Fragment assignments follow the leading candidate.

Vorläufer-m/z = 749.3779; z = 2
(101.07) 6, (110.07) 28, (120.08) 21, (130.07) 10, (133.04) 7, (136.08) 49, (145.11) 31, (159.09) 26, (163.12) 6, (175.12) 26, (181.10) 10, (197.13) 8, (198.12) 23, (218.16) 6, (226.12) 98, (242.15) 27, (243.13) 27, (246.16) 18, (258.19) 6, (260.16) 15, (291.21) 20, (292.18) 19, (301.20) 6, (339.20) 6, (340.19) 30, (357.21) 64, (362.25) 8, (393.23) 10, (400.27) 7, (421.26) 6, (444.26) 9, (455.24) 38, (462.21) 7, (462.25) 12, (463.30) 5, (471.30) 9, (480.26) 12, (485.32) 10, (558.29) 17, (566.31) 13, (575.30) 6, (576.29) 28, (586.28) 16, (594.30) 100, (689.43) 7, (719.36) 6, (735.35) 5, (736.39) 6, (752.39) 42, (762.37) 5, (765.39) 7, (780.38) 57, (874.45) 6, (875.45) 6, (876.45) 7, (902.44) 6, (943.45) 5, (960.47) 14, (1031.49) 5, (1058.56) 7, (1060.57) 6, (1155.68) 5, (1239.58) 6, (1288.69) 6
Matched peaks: imm Q = 101.07; imm F = 120.08; imm Y = 136.08; cleaved tag = 145.11; imm W = 159.09; internal PQ-CO = 198.12; a1 = 218.16; internal PQ = 226.12; y2-H2O = 242.15; y2-NH3 = 243.13; b1 = 246.16; y2 = 260.16; y3-H2O = 339.20; y3-NH3 = 340.19; y3 = 357.21; b2 = 393.23; b3-H2O = 462.25; b3 = 480.26; a4 = 566.31; b4-H2O = 576.29; b4 = 594.30; a5 = 752.39; b5-H2O = 762.37; b5 = 780.38; b7-H2O = 960.47
Candidate: (+144.10)-TFSNWPTYPQL
Confidence: secure, 99%
Other candidates: none found
Modified residues: an iTRAQ 4-plex tag on the N-terminus; Formula: C69[13C]3H100N15[15N]O19; Calculated monoisotopic mass: 1496.7422 Da; Precursor mass error: -0.6 ppm; Intensity explained: 66%; Cleavages seen: 7 of 10; Specificity: one end was not made by the enzyme

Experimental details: Taxon: Mus musculus. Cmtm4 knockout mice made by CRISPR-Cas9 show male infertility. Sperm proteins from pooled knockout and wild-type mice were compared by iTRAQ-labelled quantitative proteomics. Sample details: material: sperm; itraq mix: Cmtm4 knockout and wild type. Proteolytic enzyme: trypsin. Measurements were performed with Q Exactive as the instrument.